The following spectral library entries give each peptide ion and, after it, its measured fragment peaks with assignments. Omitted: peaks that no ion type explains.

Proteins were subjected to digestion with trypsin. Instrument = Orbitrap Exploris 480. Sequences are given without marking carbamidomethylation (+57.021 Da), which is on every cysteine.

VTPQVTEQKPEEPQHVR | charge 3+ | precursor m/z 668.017
110.071,1.1 (immonium H)
173.128,10.1 (a(2))
175.119,3.5 (y(1))
183.113,1.0 (b(2)-H2O)
198.124,4.0 (int(PQ-CO))
199.108,1.0 (int(TP))
201.123,7.1 (b(2))
226.119,20.3 (int(PQ))
227.103,1.3 (int(PE))
231.098,1.5 (int(TE))
257.161,1.5 (y(2)-NH3)
258.109,1.1 (int(EQ))
274.188,1.1 (y(2))
325.187,8.2 (int(PQV))
356.145,1.6 (int(PEE))
359.156,2.8 (int(TEQ))
408.223,1.7 (b(4)-H2O)
411.246,1.7 (y(3))
426.235,2.9 (b(4))
458.225,2.4 (int(QVTE))
487.250,1.3 (y(8)-H2O²⁺)
555.275,3.3 (int(PQVTE))
615.318,1.3 (y(10)-H2O²⁺)
636.357,23.0 (y(5))
683.333,4.4 (int(PQVTEQ))
747.388,2.3 (y(6)-H2O)
765.398,6.7 (y(6))
843.930,2.6 (y(14)-H2O²⁺)
894.444,5.6 (y(7))
974.474,2.3 (y(8)-NH3)
991.494,93.7 (y(8))
1119.589,16.0 (y(9))
1230.625,6.2 (y(10)-NH3)
1247.647,8.4 (y(10))
1358.679,3.1 (y(11)-H2O)
1376.691,6.8 (y(11))
1460.712,3.5 (y(12)-NH3)
1477.738,36.6 (y(12))
1558.786,2.3 (y(13)-H2O)
1576.803,47.4 (y(13))
1686.848,6.7 (y(14)-H2O)
1687.840,15.8 (y(14)-NH3)
1704.865,18.4 (y(14))
1783.893,2.3 (y(15)-H2O)
1784.896,17.7 (y(15)-NH3)
1801.916,100.0 (y(15))
1902.955,5.5 (y(16))
Confidence: 99%

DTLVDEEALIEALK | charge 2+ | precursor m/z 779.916
129.102,3.1 (y(1)-H2O)
130.086,2.3 (y(1)-NH3)
147.113,6.4 (y(1))
185.165,8.5 (int(LV-CO))
187.144,1.7 (int(TL-CO))
189.087,7.9 (a(2))
199.071,11.6 (b(2)-H2O)
213.160,2.8 (int(LV))
215.103,1.7 (int(VD))
215.139,2.2 (int(TL))
217.082,20.0 (b(2))
245.077,2.2 (int(DE))
260.198,3.5 (y(2))
302.171,2.4 (a(3))
312.156,56.1 (b(3)-H2O)
314.171,3.9 (int(EAL))
328.187,4.1 (int(LVD))
330.166,22.4 (b(3))
331.234,9.9 (y(3))
374.119,2.7 (int(DEE))
401.240,1.6 (a(4))
427.255,5.5 (int(EALI))
429.233,3.6 (b(4))
442.268,4.2 (y(4)-H2O)
443.214,2.0 (int(EEAL))
445.157,10.6 (int(DEEA))
460.277,20.9 (y(4))
573.361,14.3 (y(5))
686.445,11.5 (y(6))
757.482,18.8 (y(7))
873.386,2.2 (b(8))
886.525,16.2 (y(8))
997.558,3.2 (y(9)-H2O)
1015.566,12.3 (y(9))
1112.579,4.4 (y(10)-H2O)
1130.594,100.0 (y(10))
1211.648,2.0 (y(11)-H2O)
1229.662,43.9 (y(11))
1342.747,4.8 (y(12))
Confidence: 99%

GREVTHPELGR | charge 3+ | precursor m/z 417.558
110.071,32.5 (immonium H)
112.087,1.2 (immonium R-NH3)
158.092,1.3 (y(1)-NH3)
175.119,4.5 (y(1))
197.104,1.7 (b(2)-NH3)
199.108,5.4 (int(PE-CO))
214.130,1.4 (b(2))
215.114,1.1 (y(2)-NH3)
227.103,6.3 (int(PE))
232.141,2.4 (y(2))
326.145,1.1 (b(3)-NH3)
328.198,1.5 (y(3)-NH3)
340.186,1.8 (int(PEL))
343.172,1.9 (b(3))
345.224,18.0 (y(3))
414.246,2.2 (a(4))
442.240,4.1 (b(4))
456.256,2.6 (y(4)-H2O)
474.267,26.5 (y(4))
515.293,6.4 (a(5))
525.277,12.1 (b(5)-H2O)
543.288,25.6 (b(5))
553.311,3.2 (y(5)-H2O)
554.293,1.4 (y(5)-NH3)
571.319,100.0 (y(5))
652.351,36.6 (a(6))
662.334,4.7 (b(6)-H2O)
680.347,26.2 (b(6))
708.377,2.5 (y(6))
878.448,2.1 (a(8))
906.444,2.9 (b(8))
1250.658,38.2 (parent)
Confidence: 99%